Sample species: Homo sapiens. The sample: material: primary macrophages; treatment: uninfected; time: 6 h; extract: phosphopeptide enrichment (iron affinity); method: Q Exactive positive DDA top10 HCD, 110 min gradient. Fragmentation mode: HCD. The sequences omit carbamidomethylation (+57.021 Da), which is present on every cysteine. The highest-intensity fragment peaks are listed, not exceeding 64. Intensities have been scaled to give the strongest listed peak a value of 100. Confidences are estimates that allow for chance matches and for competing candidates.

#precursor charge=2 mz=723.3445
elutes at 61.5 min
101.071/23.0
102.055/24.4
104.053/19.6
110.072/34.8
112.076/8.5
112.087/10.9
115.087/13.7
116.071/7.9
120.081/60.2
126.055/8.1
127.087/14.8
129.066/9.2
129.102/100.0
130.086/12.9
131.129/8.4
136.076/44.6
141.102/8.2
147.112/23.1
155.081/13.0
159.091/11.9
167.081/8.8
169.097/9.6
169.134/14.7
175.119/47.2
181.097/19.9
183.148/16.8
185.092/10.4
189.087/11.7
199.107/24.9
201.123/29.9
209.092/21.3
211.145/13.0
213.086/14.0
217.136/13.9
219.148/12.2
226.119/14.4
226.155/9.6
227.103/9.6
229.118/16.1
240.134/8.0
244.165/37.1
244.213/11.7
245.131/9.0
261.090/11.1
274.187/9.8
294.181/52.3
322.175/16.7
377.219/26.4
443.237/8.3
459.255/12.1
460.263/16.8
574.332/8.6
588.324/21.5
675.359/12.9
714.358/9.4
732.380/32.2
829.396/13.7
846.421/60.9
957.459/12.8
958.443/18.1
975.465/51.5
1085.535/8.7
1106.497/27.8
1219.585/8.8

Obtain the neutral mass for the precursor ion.
A neutral mass of 1444.674 Da follows from (m/z − 1.00728) × 2.

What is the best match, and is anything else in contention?
EPLMENGSGAWVR (0.99)

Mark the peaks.
175.119 -> y(1), 274.187 -> y(2), 460.263 -> y(3), 588.324 -> y(5), 675.359 -> y(6), 732.380 -> y(7), 846.421 -> y(8), 975.465 -> y(9), 1106.497 -> y(10), 1219.585 -> y(11), 227.103 -> b(2), 443.237 -> y(3)-NH3, 829.396 -> y(8)-NH3, 957.459 -> y(9)-H2O, 958.443 -> y(9)-NH3, 209.092 -> b(2)-H2O, 322.175 -> b(3)-H2O, 102.055 -> a(1), 199.107 -> a(2), 104.053 -> M immonium, 112.087 -> R-NH3 immonium, 159.091 -> W immonium

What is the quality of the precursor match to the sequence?
Calc. m/z 723.3457, error -1.7 ppm.

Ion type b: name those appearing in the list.
b2.

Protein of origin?
Lysosomal alpha-mannosidase (MAN2B1, O00754), residues 827 to 839.

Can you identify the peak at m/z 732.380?
At m/z 732.380 the ion is y(7), which denotes the last 7 residues (GSGAWVR), charge 1+.